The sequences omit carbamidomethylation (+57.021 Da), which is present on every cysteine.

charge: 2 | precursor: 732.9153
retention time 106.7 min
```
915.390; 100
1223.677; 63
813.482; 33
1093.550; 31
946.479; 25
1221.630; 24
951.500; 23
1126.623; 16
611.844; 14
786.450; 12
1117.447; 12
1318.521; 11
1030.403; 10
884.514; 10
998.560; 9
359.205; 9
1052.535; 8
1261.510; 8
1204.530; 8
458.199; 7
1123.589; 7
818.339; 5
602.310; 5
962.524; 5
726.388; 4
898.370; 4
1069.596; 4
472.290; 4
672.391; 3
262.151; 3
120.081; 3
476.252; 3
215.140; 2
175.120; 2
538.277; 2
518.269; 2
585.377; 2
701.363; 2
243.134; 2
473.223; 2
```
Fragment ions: 175.120 [y1], 262.151 [y2], 813.482 [y7], 884.514 [y8], 998.560 [y9], 1069.596 [y10], 1126.623 [y11], 1223.677 [y12]
Peptide: LQPGANAPLLLDSR, probability 0.99
Formula: C64H109N19O20
Intensity explained: 28%
Cleavages seen: 8 of 13
Measured neutral mass: 1463.816 Da
Apparently also in the isolation window: IEQFCSNLLPSR, 2+, precursor 732.37. Ions: 243.134 [b2], 359.205 [y3], 472.290 [y4], 786.450 [y7], 946.479 [y8], 1093.550 [y9]

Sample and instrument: Species in the dataset: Homo sapiens and Toxoplasma gondii RH. Digestion of the proteins employed trypsin. The measurements were made on Q Exactive HF.